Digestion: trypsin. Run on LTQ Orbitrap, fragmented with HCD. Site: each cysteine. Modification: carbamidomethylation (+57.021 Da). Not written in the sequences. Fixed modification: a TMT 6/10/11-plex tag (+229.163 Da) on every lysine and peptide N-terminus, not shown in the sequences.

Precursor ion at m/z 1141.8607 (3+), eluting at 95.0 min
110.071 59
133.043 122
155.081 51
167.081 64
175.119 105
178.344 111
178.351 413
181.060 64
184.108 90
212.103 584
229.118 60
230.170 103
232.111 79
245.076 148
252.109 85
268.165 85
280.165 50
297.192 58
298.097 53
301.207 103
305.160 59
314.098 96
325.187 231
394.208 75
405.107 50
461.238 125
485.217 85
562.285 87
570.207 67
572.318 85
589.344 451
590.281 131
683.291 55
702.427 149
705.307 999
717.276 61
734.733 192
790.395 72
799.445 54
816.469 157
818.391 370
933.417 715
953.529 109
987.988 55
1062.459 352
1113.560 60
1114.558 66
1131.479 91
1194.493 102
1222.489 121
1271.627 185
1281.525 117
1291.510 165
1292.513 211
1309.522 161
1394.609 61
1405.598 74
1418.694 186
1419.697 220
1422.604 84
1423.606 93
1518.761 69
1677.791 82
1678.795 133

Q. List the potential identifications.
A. {"ACEDIDECSLPNICVFGTCHNLPGLFR": "near certain"}

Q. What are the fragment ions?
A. 110.07 -> H immonium | 133.04 -> C(cam) immonium | 155.08 -> int(PG) | 175.12 -> y1 | 184.11 -> int(PN-CO) | 212.10 -> int(PN) | 229.12 -> int(DI) | 230.17 -> tag ion | 245.08 -> int(ED) | 252.11 -> int(HN) | 268.17 -> int(LPG) | 298.10 -> int(CH) | 301.21 -> b1 | 305.16 -> y2-NH3 | 325.19 -> int(LPN) | 405.11 -> int(CED) | 461.24 -> b2 | 485.22 -> int(PNIC) | 562.29 -> a3 | 572.32 -> y5-NH3 | 589.34 -> y5 | 590.28 -> b3 | 702.43 -> y6 | 705.31 -> b4 | 790.40 -> a5 | 799.45 -> y7-NH3 | 816.47 -> y7 | 818.39 -> b5 | 933.42 -> b6 | 953.53 -> y8 | 1062.46 -> b7 | 1113.56 -> y9 | 1114.56 -> y9 iso1 | 1194.49 -> a8 | 1222.49 -> b8 | 1271.63 -> y11 | 1281.53 -> a9 | 1291.51 -> b9-H2O | 1292.51 -> b9-H2O iso1 | 1309.52 -> b9 | 1394.61 -> a10 | 1418.69 -> y12 | 1419.70 -> y12 iso1 | 1422.60 -> b10 | 1423.61 -> b10 iso1 | 1677.79 -> y14 | 1678.80 -> y14 iso1